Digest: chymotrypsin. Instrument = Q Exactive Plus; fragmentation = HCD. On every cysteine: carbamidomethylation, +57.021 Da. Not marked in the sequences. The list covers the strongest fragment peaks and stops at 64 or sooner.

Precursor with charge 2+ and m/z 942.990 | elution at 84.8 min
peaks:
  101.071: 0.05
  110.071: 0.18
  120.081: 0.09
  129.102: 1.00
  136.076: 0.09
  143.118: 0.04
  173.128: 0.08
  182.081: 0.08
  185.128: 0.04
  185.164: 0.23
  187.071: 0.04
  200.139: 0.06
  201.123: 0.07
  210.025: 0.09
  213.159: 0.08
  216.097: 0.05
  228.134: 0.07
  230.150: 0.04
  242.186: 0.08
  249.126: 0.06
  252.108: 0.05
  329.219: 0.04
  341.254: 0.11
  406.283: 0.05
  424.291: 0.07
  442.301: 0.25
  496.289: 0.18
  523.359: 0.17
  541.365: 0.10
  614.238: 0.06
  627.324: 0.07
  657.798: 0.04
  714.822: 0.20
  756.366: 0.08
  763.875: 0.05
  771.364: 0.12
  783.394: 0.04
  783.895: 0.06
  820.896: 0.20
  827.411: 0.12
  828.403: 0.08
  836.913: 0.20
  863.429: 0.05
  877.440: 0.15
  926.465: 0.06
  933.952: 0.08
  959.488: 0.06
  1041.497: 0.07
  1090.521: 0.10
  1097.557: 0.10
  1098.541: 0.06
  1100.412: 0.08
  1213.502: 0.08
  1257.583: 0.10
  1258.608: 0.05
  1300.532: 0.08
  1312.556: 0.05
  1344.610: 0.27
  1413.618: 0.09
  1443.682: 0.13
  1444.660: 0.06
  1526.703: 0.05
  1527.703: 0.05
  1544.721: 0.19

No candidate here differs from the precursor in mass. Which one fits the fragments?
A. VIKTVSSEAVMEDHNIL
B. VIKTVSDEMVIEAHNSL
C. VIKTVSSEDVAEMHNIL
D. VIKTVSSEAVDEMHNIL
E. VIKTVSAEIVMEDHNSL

C, which is VIKTVSSEDVAEMHNIL.

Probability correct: 0.99
Matched peaks:
* 496.289 = y4
* 627.324 = y5
* 756.366 = y6
* 827.411 = y7
* 926.465 = y8
* 1041.497 = y9
* 1257.583 = y11
* 1344.610 = y12
* 1443.682 = y13
* 1544.721 = y14
* 836.913 = y15++
* 213.159 = b2
* 341.254 = b3
* 442.301 = b4
* 541.365 = b5
* 959.488 = b9
* 763.875 = b14++
* 820.896 = b15++
* 877.440 = b16++
* 1526.703 = y14-H2O
* 1527.703 = y14-NH3
* 828.403 = y15-NH3++
* 424.291 = b4-H2O
* 523.359 = b5-H2O
* 185.164 = a2
* 173.128 = internal TV-CO
* 200.139 = internal NI-CO
* 201.123 = internal TV
* 228.134 = internal NI
* 230.150 = internal KT
* 242.186 = internal IK
* 252.108 = internal HN
* 329.219 = internal KTV
* 110.071 = imm(H)